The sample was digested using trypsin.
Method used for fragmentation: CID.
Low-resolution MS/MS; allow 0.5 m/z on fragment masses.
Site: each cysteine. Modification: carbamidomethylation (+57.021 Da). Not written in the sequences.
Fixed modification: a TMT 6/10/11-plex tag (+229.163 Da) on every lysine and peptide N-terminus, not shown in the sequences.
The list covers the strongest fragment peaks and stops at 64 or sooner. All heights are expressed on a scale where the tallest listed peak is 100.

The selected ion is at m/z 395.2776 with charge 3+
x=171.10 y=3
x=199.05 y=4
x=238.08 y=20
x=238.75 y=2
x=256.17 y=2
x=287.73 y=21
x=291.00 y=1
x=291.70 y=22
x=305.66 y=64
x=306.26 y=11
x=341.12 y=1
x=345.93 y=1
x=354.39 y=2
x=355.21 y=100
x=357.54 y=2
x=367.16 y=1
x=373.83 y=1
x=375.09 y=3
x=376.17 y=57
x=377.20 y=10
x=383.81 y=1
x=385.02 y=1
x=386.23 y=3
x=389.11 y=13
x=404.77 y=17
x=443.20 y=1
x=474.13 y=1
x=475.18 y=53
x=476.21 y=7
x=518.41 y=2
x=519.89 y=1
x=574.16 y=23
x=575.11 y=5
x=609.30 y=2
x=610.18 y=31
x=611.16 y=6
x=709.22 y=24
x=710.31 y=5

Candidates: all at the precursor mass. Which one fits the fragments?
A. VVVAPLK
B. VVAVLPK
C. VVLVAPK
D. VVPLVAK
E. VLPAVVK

Candidate E. Matching b and y ions: 1 for A, 1 for B, 1 for C, 1 for D and 7 for E.

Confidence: highly likely, 85%
Labelled peaks: y2^2 at 238.08; y3^2 at 287.73; b4^2 at 305.66; b5^2 at 355.21; y1 at 376.17; y1 M+1 at 377.20; prec-H2O^3 at 389.11; b6^2 at 404.77; y2 at 475.18; y2 M+1 at 476.21; y3 at 574.16; y3 M+1 at 575.11; b4 at 610.18; b4 M+1 at 611.16; b5 at 709.22; b5 M+1 at 710.31